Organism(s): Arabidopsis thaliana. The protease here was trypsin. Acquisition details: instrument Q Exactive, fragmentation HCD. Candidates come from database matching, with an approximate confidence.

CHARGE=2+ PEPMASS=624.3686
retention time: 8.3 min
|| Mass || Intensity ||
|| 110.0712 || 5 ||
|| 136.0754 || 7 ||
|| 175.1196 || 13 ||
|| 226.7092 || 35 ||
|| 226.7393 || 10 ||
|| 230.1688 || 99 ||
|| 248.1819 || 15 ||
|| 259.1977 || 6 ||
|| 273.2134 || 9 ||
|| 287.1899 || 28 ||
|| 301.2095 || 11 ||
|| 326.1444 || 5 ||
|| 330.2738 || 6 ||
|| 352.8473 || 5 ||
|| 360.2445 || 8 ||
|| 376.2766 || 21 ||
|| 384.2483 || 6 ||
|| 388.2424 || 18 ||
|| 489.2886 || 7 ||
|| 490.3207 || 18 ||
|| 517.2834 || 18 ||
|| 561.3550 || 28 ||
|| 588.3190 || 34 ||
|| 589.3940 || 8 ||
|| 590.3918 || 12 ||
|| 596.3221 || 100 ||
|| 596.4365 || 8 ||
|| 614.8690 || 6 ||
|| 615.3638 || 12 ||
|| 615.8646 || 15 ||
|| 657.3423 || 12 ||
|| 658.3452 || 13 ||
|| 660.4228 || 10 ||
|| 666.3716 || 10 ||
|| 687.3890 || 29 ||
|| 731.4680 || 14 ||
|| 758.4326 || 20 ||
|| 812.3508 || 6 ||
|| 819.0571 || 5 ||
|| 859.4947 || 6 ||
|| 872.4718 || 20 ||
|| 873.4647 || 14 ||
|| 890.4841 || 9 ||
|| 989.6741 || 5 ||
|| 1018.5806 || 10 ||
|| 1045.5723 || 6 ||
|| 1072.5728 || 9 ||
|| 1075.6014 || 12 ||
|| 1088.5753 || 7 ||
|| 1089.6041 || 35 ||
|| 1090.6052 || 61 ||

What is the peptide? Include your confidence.
(+229.16)-GTEAVANK(+229.16)
Assignment confidence: 99%

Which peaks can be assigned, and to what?
y1 (376.2766); y2 (490.3207); y3 (561.3550); y4 (660.4228); y5 (731.4680); b1 (287.1899); b2 (388.2424); b3 (517.2834); b4 (588.3190); b5 (687.3890); b6 (758.4326); b7 (872.4718); a1 (259.1977); a2 (360.2445); a3 (489.2886); precursor-H2O++ (615.3638); precursor-NH3++ (615.8646); tag ion (230.1688); b7 isotope (873.4647)

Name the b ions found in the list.
b1, b2, b3, b4, b5, b6 and b7.

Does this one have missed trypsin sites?
No missed sites.